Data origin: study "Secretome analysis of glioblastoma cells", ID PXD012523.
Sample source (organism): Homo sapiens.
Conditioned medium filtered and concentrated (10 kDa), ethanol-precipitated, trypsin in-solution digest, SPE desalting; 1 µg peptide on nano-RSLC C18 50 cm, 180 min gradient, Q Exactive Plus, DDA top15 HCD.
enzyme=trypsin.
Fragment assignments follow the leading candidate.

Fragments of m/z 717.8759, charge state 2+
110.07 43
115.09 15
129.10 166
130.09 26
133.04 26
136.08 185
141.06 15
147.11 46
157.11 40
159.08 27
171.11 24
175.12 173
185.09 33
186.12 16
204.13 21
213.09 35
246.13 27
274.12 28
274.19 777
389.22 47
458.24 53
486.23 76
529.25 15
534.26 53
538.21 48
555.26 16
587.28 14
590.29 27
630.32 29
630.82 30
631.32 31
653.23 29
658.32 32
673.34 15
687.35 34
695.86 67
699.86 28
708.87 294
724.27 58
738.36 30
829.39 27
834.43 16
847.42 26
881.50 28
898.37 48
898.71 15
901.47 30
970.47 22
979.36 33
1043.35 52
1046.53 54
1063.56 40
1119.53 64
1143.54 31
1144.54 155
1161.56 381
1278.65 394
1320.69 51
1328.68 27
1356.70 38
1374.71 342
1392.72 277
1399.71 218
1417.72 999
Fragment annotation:
y1-H2O	157.11
y1	175.12
y2	274.19
y3	389.22
b4	534.26
b10++	630.82
b10++ 13C	631.32
precursor-H2O++	708.87
y7	901.47
b8	1046.53
b9-H2O	1143.54
b9-NH3	1144.54
b9	1161.56
y10	1278.65
Rank 1: RTFEQRVEDVR
ID confidence: 0.99
PTMs: none | Theoretical neutral mass: 1433.7375 Da | Precursor error: -0.2 ppm | Explained intensity: 41% | Bond coverage: 5 of 10 | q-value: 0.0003 | Observed mass: 1433.737 Da | Residues whose order the peaks leave open: T2-E4, Q5-E8